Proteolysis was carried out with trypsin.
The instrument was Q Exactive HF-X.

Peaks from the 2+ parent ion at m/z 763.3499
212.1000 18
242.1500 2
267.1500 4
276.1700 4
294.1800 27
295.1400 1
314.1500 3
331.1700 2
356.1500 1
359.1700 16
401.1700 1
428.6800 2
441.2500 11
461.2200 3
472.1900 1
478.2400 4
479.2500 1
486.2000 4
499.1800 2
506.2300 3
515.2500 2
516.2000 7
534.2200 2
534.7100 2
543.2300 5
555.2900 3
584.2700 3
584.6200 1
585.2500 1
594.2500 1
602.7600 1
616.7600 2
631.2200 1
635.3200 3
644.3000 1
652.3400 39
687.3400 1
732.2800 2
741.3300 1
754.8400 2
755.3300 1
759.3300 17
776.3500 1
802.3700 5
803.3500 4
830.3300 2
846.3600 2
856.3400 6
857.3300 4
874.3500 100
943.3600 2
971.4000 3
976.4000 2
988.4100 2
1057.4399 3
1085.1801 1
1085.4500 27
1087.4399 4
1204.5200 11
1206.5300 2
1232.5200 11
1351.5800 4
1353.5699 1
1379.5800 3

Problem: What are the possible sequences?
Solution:
- AATDREDDPNFFK [secure]

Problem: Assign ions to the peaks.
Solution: internal PN at 212.1000 | y2-H2O at 276.1700 | y2 at 294.1800 | internal PNF at 359.1700 | b8-H2O(2+) at 428.6800 | y3 at 441.2500 | b9(2+) at 486.2000 | y8(2+) at 506.2300 | b5 at 515.2500 | internal DRED at 516.2000 | b10-H2O(2+) at 534.2200 | b10-NH3(2+) at 534.7100 | b10(2+) at 543.2300 | y4 at 555.2900 | y9(2+) at 584.2700 | b11(2+) at 616.7600 | y5-NH3 at 635.3200 | b6 at 644.3000 | y5 at 652.3400 | b7-H2O at 741.3300 | parent-NH3(2+) at 754.8400 | b7 at 759.3300 | a8 at 846.3600 | b8-H2O at 856.3400 | b8-NH3 at 857.3300 | b8 at 874.3500 | b9 at 971.4000 | b10 at 1085.4500 | a11 at 1204.5200 | b11 at 1232.5200 | a12 at 1351.5800 | b12 at 1379.5800

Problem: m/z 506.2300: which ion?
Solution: m/z 506.2300 is labelled y8(2+), which refers to the last 8 residues (EDDPNFFK), charge 2+.

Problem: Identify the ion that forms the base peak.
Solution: m/z 874.3500 corresponds to b8, i.e. the first 8 residues (AATDREDD), charge 1+.

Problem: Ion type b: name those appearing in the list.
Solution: b5, b6, b7, b8, b9, b10, b11 and b12.

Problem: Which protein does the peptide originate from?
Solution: Glutamate dehydrogenase 1, mitochondrial (Glud1, P10860), residues 56 to 68.